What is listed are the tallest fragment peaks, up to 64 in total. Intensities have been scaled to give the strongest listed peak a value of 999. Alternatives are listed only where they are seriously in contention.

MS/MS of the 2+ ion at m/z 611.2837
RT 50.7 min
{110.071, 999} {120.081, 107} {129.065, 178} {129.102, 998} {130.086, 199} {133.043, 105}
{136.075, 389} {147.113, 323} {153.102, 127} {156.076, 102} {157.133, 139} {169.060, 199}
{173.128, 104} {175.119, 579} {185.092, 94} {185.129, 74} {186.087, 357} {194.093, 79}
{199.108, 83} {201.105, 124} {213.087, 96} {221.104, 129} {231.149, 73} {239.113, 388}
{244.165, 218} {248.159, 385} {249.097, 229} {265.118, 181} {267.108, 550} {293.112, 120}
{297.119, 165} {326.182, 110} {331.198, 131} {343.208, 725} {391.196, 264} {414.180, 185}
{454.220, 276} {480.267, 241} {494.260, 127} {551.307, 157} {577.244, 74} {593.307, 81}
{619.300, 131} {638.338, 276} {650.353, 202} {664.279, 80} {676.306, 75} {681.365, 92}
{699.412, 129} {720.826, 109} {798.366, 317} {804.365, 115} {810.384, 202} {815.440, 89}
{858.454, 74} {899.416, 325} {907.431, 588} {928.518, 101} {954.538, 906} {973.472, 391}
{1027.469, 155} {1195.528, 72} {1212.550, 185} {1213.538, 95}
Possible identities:
1) EGQPC(+57.02)GVYSPK, 99%
Molecular formula: C52H80N14O18S; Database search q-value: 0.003; Protein: Insulin-like growth factor-binding protein 6 (Igfbp6, P47880); Residues: 68-78; Organism: Mus musculus
Fragment annotation: 129.102 (y1-H2O+) | 130.086 (y1-NH3+) | 133.043 (immonium C(cam)) | 136.075 (immonium Y) | 147.113 (y1+) | 169.060 (b2-H2O+) | 244.165 (y2+) | 297.119 (b3-H2O+) | 331.198 (y3+) | 414.180 (int(PC(+57.02)GV)) | 454.220 (y8++) | 494.260 (y4+) | 577.244 (int(PC(+57.02)GVY)) | 650.353 (y6+) | 664.279 (int(PC(+57.02)GVYS)) | 810.384 (y7+) | 907.431 (y8+)

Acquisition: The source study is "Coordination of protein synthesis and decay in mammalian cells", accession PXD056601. Sample species: Mus musculus. Protein digestion was performed with trypsin. Recorded with HCD fragmentation (instrument: Orbitrap Exploris 480).